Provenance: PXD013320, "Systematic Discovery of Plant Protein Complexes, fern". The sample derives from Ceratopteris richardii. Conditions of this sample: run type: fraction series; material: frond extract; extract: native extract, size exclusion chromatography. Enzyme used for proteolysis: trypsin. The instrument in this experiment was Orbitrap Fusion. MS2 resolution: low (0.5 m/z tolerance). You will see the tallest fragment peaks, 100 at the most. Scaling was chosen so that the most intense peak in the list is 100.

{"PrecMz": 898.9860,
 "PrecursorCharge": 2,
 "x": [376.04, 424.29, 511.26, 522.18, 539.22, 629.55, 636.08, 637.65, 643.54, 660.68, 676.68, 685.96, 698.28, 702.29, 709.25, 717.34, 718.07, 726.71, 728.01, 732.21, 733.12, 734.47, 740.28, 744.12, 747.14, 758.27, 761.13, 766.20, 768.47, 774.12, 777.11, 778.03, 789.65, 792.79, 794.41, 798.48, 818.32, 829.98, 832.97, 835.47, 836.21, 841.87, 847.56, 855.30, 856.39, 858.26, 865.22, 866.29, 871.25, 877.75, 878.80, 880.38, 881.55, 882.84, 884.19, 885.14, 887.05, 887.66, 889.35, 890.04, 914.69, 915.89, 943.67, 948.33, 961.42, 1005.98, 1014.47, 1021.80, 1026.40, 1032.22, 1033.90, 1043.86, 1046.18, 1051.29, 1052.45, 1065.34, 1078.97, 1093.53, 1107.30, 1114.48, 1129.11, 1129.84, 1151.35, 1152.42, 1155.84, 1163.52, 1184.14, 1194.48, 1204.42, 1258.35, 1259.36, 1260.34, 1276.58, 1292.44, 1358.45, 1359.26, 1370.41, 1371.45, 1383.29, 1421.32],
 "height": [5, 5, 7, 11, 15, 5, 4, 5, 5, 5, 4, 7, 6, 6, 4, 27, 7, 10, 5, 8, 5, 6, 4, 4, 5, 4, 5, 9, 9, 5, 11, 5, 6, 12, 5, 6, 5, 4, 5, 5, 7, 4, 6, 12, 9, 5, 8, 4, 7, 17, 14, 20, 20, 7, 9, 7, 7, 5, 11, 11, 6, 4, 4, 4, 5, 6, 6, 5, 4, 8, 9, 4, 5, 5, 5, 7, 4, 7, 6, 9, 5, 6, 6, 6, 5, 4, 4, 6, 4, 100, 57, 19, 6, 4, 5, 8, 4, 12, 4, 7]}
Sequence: LVVQVPEAEVEDLTQK
Match probability: 90%
Elemental formula: C79H133N19O28
Mass error: +0.4 ppm
Matched intensity: 26%
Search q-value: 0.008
From protein: NADPH--cytochrome P450 reductase (KP509_14G071500, A0A8T2T936)
Taxon: Ceratopteris richardii
Residues whose order the peaks leave open: L1-V2, V3-V5, P6-A8, E9-K16
Fragment ions: 961.42 y8; 1258.35 y11; 792.79 y14(2+); 539.22 b5; 1014.47 y9-18; 522.18 b5-17; 511.26 a5; 890.04 prec-18(2+); 1259.36 y11 13C